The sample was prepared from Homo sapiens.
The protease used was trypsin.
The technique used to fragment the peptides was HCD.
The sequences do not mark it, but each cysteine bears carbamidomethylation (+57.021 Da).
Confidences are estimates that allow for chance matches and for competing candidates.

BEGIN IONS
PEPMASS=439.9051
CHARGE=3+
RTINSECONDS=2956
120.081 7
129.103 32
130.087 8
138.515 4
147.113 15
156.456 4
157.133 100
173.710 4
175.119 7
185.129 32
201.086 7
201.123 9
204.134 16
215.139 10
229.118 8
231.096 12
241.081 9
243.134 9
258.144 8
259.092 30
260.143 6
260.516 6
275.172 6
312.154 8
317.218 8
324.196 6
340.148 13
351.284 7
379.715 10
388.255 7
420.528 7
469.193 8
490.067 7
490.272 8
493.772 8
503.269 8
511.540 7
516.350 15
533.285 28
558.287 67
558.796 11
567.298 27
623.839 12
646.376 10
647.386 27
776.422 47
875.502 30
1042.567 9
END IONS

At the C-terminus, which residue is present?
K, that is, lysine.

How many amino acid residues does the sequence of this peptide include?
11 residues.

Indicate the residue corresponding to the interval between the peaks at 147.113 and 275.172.
Spacing 128.059 -> glutamine (Q), residue mass 128.059.

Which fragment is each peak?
{"y1": 147.113, "y2": 275.172, "y3": 388.255, "y4": 516.350, "y5": 647.386, "y5++": 324.196, "y7": 875.502, "y9++": 567.298, "y10++": 623.839, "b2": 185.129, "y1-H2O": 129.103, "y1-NH3": 130.087, "y2-NH3": 258.144, "y6-H2O++": 379.715, "y8-H2O++": 493.772, "y9-H2O++": 558.287, "a2": 157.133, "int. EV-CO": 201.123, "int. LE-CO": 215.139, "int. EV": 229.118, "int. EE-CO": 231.096, "int. EE-H2O": 241.081, "int. LE": 243.134, "int. EE": 259.092, "int. MK": 260.143}

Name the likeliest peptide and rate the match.
- ALEEVEMKLQK (near certain, 99%)

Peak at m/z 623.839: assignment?
The annotation at m/z 623.839 is y10++, which stands for the last 10 residues (LEEVEMKLQK), charge 2+.

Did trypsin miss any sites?
Number missed: 1, directly after K8.

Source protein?
Uncharacterized protein C10orf62 (C10orf62, Q5T681), residues 170 to 180.

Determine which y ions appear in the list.
y1, y2, y3, y4, y5, y7, y9 and y10.